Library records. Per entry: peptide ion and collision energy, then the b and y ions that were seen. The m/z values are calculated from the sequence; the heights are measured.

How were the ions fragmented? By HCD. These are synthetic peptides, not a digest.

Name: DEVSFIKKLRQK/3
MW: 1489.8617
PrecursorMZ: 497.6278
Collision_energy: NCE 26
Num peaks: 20
147.113 11 y1
245.077 438 b2
272.682 4 y4(2+)
275.171 4 y2
336.729 9 y5(2+)
344.145 38 b3
400.777 17 y6(2+)
431.177 8 b4
431.272 9 y3
457.319 30 y7(2+)
530.853 69 y8(2+)
544.357 24 y4
574.369 662 y9(2+)
608.856 4 b10(2+)
623.903 999 y10(2+)
672.452 22 y5
672.885 5 b11(2+)
688.425 29 y11(2+)
800.547 12 y6
913.631 4 y7

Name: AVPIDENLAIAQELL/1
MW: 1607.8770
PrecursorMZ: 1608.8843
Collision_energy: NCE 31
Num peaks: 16
132.102 23 y1
245.186 41 y2
268.166 83 b3
381.250 60 b4
496.277 48 b5
502.287 56 y4
573.324 55 y5
625.319 154 b6
686.408 92 y6
739.362 198 b7
852.446 713 b8
923.483 999 b9
1036.567 411 b10
1107.604 134 b11
1364.706 93 b13
1438.779 55 y13

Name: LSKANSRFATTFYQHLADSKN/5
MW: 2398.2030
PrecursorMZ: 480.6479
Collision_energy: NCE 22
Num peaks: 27
133.061 108 y1
201.123 27 b2
261.156 11 y2
324.172 14 y6(2+)
325.851 20 b9(3+)
348.188 125 y3
359.177 82 y9(3+)
359.533 66 b10(3+)
392.701 69 y7(2+)
408.200 209 y10(3+)
441.882 58 y11(3+)
452.754 13 b8(2+)
456.730 131 y8(2+)
463.215 45 y4
488.272 137 b9(2+)
534.252 121 y5
538.262 999 y9(2+)
539.279 167 b14(3+)
584.965 73 b15(3+)
589.320 616 b11(2+)
611.796 499 y10(2+)
647.336 89 y6
662.320 119 y11(2+)
662.854 144 b12(2+)
667.326 21 y17(3+)
691.005 79 y18(3+)
784.395 51 y7

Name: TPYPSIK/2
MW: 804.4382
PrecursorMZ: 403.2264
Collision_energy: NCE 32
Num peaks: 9
147.113 356 y1
199.108 145 b2
222.644 48 y4(2+)
260.197 153 y2
347.229 99 y3
352.703 524 y6(2+)
444.282 999 y4
607.345 381 y5
704.398 115 y6

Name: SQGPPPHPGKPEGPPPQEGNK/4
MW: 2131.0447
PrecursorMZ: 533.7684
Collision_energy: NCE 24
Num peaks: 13
216.098 262 b2
273.119 25 b3
351.172 16 b7(2+)
433.722 7 y8(2+)
477.912 12 y14(3+)
588.301 32 y17(3+)
620.651 85 y18(3+)
639.659 999 y19(3+)
672.331 11 y6
716.365 74 y14(2+)
769.384 10 y7
833.421 12 y16(2+)
881.947 21 y17(2+)

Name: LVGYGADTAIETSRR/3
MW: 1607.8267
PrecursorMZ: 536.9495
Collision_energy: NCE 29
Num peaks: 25
175.119 19 y1
213.160 110 b2
260.154 2 y4(2+)
270.181 30 b3
324.675 1 y5(2+)
381.217 3 y6(2+)
416.735 4 y7(2+)
418.252 2 y3
433.245 2 b4
467.259 108 y8(2+)
519.300 10 y4
524.773 14 y9(2+)
560.291 17 y10(2+)
561.303 1 b6
588.802 162 y11(2+)
648.342 4 y5
670.334 70 y12(2+)
676.330 2 b7
698.844 999 y13(2+)
748.379 108 y14(2+)
761.426 3 y6
832.464 2 y7
933.511 2 y8
1048.538 1 y9
1176.597 1 y11

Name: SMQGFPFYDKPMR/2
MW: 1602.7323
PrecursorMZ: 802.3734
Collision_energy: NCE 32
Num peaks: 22
175.119 66 y1
219.080 59 b2
306.159 5 y2
347.138 43 b3
403.212 129 y3
404.160 128 b4
405.202 6 y6(2+)
478.737 23 y7(2+)
527.263 196 y8(2+)
531.307 350 y4
551.228 21 b5
600.797 48 y9(2+)
629.308 27 y10(2+)
646.334 62 y5
693.337 24 y11(2+)
758.857 11 y12(2+)
809.397 98 y6
956.466 80 y7
1053.519 999 y8
1200.587 65 y9
1257.609 202 y10
1385.667 48 y11

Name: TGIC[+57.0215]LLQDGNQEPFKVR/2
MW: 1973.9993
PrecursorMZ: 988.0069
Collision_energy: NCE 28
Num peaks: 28
175.119 300 y1
272.160 152 b3
274.187 234 y2
402.282 112 y3
432.191 426 b4
545.275 511 b5
549.351 37 y4
646.404 908 y5
658.359 280 b6
715.873 152 y12(2+)
772.415 131 y13(2+)
775.446 221 y6
786.418 106 b7
852.430 500 y14(2+)
901.445 263 b8
903.505 159 y7
908.972 153 y15(2+)
937.483 46 y16(2+)
1017.548 111 y8
1074.569 999 y9
1189.596 737 y10
1200.568 65 b11
1317.655 998 y11
1329.610 132 b12
1430.739 617 y12
1543.823 217 y13
1703.853 83 y14
1800.895 61 b16